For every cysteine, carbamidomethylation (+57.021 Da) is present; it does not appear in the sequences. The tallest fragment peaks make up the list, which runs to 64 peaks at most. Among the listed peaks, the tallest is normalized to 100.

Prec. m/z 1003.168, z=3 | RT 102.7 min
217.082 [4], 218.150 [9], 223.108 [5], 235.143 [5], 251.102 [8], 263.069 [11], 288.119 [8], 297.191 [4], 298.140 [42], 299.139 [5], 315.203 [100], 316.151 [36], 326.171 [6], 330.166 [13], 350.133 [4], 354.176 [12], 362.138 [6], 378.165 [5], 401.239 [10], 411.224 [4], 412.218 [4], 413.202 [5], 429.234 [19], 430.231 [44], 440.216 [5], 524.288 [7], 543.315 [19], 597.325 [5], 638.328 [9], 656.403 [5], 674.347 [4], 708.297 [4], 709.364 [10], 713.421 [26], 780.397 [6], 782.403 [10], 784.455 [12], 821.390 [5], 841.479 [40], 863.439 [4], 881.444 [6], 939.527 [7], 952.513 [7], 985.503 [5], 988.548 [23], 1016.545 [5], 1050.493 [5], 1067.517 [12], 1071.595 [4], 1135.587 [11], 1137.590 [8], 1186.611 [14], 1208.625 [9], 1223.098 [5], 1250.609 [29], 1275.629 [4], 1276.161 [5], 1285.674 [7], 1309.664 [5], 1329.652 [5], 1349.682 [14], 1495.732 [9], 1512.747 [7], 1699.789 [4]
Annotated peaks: 217.082 int SE | 218.150 y2 | 263.069 int DM[Oxidation] | 288.119 int TGE | 297.191 y3-H2O | 298.140 b3-H2O | 315.203 y3 | 316.151 b3 | 326.171 int IDP | 330.166 int SEL | 350.133 int GEY | 354.176 int PAGQ | 362.138 int VDM[Oxidation] | 378.165 int YVD | 401.239 a4 | 411.224 b4-H2O | 412.218 y4-H2O | 413.202 y4-NH3 | 429.234 b4 | 430.231 y4 | 543.315 y5 | 597.325 b6 | 656.403 y6 | 713.421 y7 | 782.403 b8 | 784.455 y8 | 821.390 y15^2+ | 841.479 y9 | 952.513 b10 | 988.548 y10 | 1135.587 y11 | 1137.590 b12 | 1186.611 y12-CH4SO | 1208.625 b13 | 1250.609 y12 | 1285.674 y13-CH4SO | 1309.664 b14 | 1349.682 y13 | 1495.732 b16 | 1512.747 y14
Candidate: VSELPAGQGLNAATGEYVDM[Oxidation]FGAGIIDPAK, near certain
Mods: oxidation on M20; Calculated monoisotopic mass: 3006.4645 Da; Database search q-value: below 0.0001; Neutral mass: 3006.482 Da

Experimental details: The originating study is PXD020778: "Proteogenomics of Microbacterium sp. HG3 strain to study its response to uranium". The analysed material came from Microbacterium sp. Recorded for this sample: strain: HG3. Proteins were proteolysed with trypsin. Note that the instrument was Q Exactive HF.